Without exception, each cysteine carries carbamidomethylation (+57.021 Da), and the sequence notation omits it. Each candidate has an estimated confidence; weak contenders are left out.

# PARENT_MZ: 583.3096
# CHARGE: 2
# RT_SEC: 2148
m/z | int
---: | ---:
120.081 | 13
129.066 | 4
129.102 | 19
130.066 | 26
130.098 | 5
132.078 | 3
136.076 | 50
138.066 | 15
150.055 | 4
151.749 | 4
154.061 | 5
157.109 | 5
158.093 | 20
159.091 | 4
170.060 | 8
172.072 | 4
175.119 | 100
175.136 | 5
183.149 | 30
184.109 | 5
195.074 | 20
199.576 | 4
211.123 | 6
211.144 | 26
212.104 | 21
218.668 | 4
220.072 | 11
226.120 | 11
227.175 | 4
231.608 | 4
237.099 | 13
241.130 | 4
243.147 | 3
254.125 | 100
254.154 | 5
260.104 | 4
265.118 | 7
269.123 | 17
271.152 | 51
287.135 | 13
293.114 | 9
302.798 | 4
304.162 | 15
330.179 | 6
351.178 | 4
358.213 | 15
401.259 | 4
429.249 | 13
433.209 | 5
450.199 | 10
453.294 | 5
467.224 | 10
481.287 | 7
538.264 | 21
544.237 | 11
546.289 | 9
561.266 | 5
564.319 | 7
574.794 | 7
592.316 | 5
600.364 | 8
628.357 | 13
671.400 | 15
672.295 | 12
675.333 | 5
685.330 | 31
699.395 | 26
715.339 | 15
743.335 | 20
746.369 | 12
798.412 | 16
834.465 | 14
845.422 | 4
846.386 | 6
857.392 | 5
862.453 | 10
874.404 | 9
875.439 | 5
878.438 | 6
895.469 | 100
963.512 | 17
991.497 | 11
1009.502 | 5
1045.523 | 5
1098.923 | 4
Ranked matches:
1. NRPLFAYER - near certain
Molecular formula: C53H80N16O14
Bonds covered: 7 of 8
Protein's organism: Proteus mirabilis
Residues whose order the peaks leave open: N1-R2
Labelled peaks: 175.119 y1 | 304.162 y2 | 467.224 y3 | 538.264 y4 | 685.330 y5 | 798.412 y6 | 895.469 y7 | 271.152 b2 | 481.287 b4 | 628.357 b5 | 699.395 b6 | 862.453 b7 | 991.497 b8 | 157.109 y1-H2O | 158.093 y1-NH3 | 287.135 y2-NH3 | 450.199 y3-NH3 | 878.438 y7-NH3 | 254.125 b2-NH3 | 351.178 b3-NH3 | 845.422 b7-NH3 | 453.294 a4 | 600.364 a5 | 671.400 a6 | 834.465 a7 | 963.512 a8 | 574.794 p-NH3 2+ | 183.149 internal PL-CO | 211.144 internal PL | 265.118 internal YE-CO | 293.114 internal YE | 358.213 internal PLF | 429.249 internal PLFA | 592.316 internal PLFAY | 120.081 imm. F | 136.076 imm. Y
Apparently also in the isolation window: REEEQAMQAEIEER/3 at m/z 583.27, with 544.237 b4 | 546.289 y4 | 672.295 b5 | 675.333 y5 | 743.335 b6 | 746.369 y6

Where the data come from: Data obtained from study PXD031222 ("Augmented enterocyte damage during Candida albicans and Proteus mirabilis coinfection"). The study covers Candida albicans and Proteus mirabilis HI4320. Digestion enzyme: trypsin. Tandem mass spectra were obtained on Q Exactive HF.